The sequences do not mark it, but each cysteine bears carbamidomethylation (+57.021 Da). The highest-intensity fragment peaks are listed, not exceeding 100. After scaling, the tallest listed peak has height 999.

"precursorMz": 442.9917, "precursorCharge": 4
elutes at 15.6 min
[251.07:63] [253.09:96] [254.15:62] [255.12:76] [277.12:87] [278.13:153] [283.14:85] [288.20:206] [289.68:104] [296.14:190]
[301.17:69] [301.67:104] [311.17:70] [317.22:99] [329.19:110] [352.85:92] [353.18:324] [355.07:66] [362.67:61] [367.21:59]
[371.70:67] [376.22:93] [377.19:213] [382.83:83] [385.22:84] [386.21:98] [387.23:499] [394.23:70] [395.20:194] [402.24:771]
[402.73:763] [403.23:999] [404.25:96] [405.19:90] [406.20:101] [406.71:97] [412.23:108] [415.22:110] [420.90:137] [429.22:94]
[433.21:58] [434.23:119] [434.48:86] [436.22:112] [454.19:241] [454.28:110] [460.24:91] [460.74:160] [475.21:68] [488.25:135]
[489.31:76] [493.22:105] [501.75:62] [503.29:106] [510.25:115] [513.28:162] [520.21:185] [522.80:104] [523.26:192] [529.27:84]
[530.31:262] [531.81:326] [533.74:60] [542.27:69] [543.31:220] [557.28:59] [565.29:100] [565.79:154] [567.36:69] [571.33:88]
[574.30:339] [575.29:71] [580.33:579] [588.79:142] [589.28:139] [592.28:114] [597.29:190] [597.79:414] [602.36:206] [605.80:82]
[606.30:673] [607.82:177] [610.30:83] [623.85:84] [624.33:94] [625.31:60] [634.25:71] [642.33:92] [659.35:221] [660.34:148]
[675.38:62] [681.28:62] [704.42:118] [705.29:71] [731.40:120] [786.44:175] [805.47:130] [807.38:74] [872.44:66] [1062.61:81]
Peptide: GHTVQSPGSLTHLHGLK (0.99)
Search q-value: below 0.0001
Order taken from the database: G1-T3, S9-L10, G15-K17
Identified fragments: 317.22 [y3], 454.28 [y4], 567.36 [y5], 704.42 [y6], 805.47 [y7], 403.23 [y7^2+], 503.29 [y9^2+], 1062.61 [y10], 531.81 [y10^2+], 580.33 [y11^2+], 387.23 [y11^3+], 623.85 [y12^2+], 296.14 [b3], 395.20 [b4], 523.26 [b5], 610.30 [b6], 522.80 [y10-H2O^2+], 571.33 [y11-H2O^2+], 278.13 [b3-H2O], 377.19 [b4-H2O], 592.28 [b6-H2O], 367.21 [a4], 311.17 [TVQ-H2O internal], 329.19 [TVQ internal]

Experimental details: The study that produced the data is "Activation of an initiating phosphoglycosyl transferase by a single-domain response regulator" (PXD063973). Sample origin: Myxococcus xanthus DK 1622. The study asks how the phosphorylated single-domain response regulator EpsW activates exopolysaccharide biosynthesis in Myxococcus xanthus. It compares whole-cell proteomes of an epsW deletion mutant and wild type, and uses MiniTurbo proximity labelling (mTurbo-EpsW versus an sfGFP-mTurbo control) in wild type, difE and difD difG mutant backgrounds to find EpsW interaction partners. Experimental condition: strain: DK1622 background; material: cells. Digestion: trypsin. Acquired on Orbitrap Exploris 480 with HCD.